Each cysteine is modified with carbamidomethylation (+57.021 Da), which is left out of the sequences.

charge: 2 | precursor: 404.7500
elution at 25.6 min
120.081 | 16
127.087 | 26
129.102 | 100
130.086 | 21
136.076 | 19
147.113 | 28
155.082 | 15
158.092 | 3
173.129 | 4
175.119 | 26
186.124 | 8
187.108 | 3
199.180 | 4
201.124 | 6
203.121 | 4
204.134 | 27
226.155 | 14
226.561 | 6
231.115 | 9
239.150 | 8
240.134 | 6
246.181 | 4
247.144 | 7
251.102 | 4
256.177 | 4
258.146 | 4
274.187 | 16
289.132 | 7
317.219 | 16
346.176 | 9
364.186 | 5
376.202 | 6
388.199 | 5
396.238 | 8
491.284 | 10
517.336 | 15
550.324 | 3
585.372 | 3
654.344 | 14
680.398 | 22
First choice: KYSILGK
Conf.: secure
Other candidates: -
PTMs: none
Elemental formula: C38H65N9O10
Monoisotopic mass: 807.4854 Da
Error: +0.0 ppm
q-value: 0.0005
Neutral mass: 807.485 Da
Order not shown by the fragments: S3-I4
Peaks accounted for: 129.102 (y(1)-H2O) | 147.113 (y(1)) | 204.134 (y(2)) | 680.398 (y(6)) | 130.086 (y(1)-NH3) | 136.076 (imm. Y) | 317.219 (y(3)) | 517.336 (y(5)) | 346.176 (int(YSI-H2O)) | 396.238 (parent-NH3++) | 186.124 (y(2)-H2O) | 364.186 (int(YSI)) | 187.108 (y(2)-NH3)

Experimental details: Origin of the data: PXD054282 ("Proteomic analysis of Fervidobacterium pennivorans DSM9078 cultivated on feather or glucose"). Organism of origin: Fervidobacterium pennivorans DSM 9078. Sample details: strain: DSM 9078; genome: CP003260. Proteins were proteolysed with trypsin. Spectra were acquired on Orbitrap Exploris 480.